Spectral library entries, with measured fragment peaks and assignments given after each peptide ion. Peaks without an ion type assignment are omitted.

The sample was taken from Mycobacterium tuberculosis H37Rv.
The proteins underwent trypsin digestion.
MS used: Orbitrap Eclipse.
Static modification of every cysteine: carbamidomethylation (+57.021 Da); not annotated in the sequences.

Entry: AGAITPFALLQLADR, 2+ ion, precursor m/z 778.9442
120.080 3 imm(F)
129.066 2 b2
175.119 6 y1
197.129 2 int(IT-18)
200.103 12 b3
215.139 3 int(IT)
217.133 3 int(PF-28)
245.128 3 int(PF)
285.192 9 a4
290.147 3 y2
313.189 4 b4
316.165 3 int(PFA)
361.182 3 y3
396.225 4 b5-18
414.235 8 b5
474.268 4 y4
572.332 10 y10(2+)
602.325 7 y5
622.853 3 y11(2+)
715.406 12 y6
828.495 11 y7
899.532 11 y8
1046.594 8 y9
1143.653 100 y10
1244.702 28 y11
ID confidence: 99%

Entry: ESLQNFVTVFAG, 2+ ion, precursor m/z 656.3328
120.080 100 imm(F)
147.076 19 y2
173.128 7 int(SL-28)
191.118 26 int(FA-28)
201.123 8 int(SL)
219.113 31 int(FA)
219.149 8 int(FV-28)
243.109 5 int(QN)
247.144 5 int(FV)
294.145 23 y3
348.193 8 int(FVT)
361.188 5 int(NFV)
390.177 6 int(QNF)
440.217 7 b4-18
554.259 8 b5-18
701.328 27 b6-18
719.338 16 b6
800.395 7 b7-18
801.382 7 b7-17
818.405 11 b7
901.444 43 b8-18
919.454 13 b8
1000.513 15 b9-18
1018.523 6 b9
ID confidence: 99%

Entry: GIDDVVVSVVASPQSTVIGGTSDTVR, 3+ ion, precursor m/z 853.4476
143.117 7 a2
175.118 6 y1
226.118 12 int(PQ)
313.150 9 int(SPQ)
330.129 5 int(DDV)
375.234 11 y3
401.166 8 b4
472.239 9 a5
482.224 7 b5-18
500.236 15 b5
577.294 6 y5
599.305 13 b6
678.341 5 y6
698.374 10 b7
709.369 13 y14(2+)
735.365 30 y7
767.395 14 b8-18
774.373 5 y8-18
785.411 5 b8
792.386 85 y8
866.461 7 b9-18
905.470 100 y9
1004.538 15 y10
1105.584 9 y11
1192.618 13 y12
1417.728 10 y14
ID confidence: 99%